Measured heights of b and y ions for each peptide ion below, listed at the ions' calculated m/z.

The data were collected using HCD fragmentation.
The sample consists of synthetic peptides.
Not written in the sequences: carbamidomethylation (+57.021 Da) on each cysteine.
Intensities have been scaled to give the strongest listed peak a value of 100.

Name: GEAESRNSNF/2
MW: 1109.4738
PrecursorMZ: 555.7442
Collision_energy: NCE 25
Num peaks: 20
166.0863 38 y1
187.0713 81 b2
258.1085 38 b3
280.1292 17 y2
367.1612 5 y3
387.1510 16 b4
416.1832 3 b8^2+
427.1936 3 y7^2+
462.7121 39 y8^2+
473.2047 22 b9^2+
481.2041 3 y4
527.2334 2 y9^2+
630.2842 13 b6
637.3052 13 y5
724.3373 74 y6
744.3271 16 b7
831.3591 36 b8
853.3799 58 y7
924.4170 100 y8
945.4020 50 b9

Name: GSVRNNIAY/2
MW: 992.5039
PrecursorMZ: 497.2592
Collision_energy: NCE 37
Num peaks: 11
145.0608 2 b2
182.0812 55 y1
253.1183 15 y2
314.6617 3 b6^2+
371.2037 1 b7^2+
400.2303 7 b4
514.2732 7 b5
628.3162 100 b6
741.4002 20 b7
750.3893 1 y6
812.4373 11 b8

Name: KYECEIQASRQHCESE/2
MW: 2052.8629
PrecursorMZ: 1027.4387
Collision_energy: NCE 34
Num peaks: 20
292.1656 23 b2
421.2082 34 b3
524.1657 23 y4
661.2246 48 y5
710.2814 35 b5
765.8596 33 b12^2+
817.3383 17 y13^2+
823.3655 28 b6
845.8749 21 b13^2+
881.8596 16 y14^2+
910.3962 52 b14^2+
945.3843 37 y7
951.4241 24 b7
953.9122 31 b15^2+
963.3912 37 y15^2+
1022.4612 17 b8
1032.4164 77 y8
1103.4535 100 y9
1231.5121 81 y10
1344.5961 35 y11

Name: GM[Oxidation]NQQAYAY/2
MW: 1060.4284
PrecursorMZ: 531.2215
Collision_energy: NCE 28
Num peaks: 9
182.0812 100 y1
205.0641 4 b2
253.1183 36 y2
416.1816 5 y3
447.1656 6 b4
575.2242 6 b5
646.2614 21 b6
809.3246 11 b7
880.3618 7 b8

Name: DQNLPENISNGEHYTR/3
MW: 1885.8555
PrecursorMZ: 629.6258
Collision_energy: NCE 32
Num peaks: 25
175.1190 8 y1
244.0928 100 b2
276.1666 9 y2
288.6481 2 y4^2+
358.1357 69 b3
381.6801 2 y6^2+
438.7016 2 y7^2+
439.2299 11 y3
471.2198 14 b4
482.2176 6 y8^2+
538.7596 4 y9^2+
576.2889 16 y4
595.7811 13 y10^2+
660.3024 9 y11^2+
705.3315 4 y5
708.8287 96 y12^2+
762.3529 20 y6
765.3708 9 y13^2+
822.3923 2 y14^2+
876.3959 12 y7
963.4279 42 y8
1076.5120 8 y9
1190.5549 12 y10
1319.5974 5 y11
1416.6503 7 y12

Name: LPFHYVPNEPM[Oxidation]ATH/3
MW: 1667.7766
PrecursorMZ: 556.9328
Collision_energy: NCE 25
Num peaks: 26
156.0768 9 y1
211.1441 2 b2
257.1244 3 y2
286.6285 77 y5^2+
328.1616 7 y3
329.6710 5 b5^2+
351.1498 2 y6^2+
379.2052 13 b6^2+
427.7316 9 b7^2+
456.6976 88 y8^2+
475.1969 8 y4
484.7531 15 b8^2+
495.2714 5 b4
506.2318 2 y9^2+
549.2744 30 b9^2+
572.2497 100 y5
656.2930 1 y11^2+
658.3348 13 b5
701.2923 7 y6
729.8271 2 y12^2+
757.4032 73 b6
778.3536 8 y13^2+
815.3352 7 y7
912.3880 12 y8
968.4988 14 b8
1097.5415 14 b9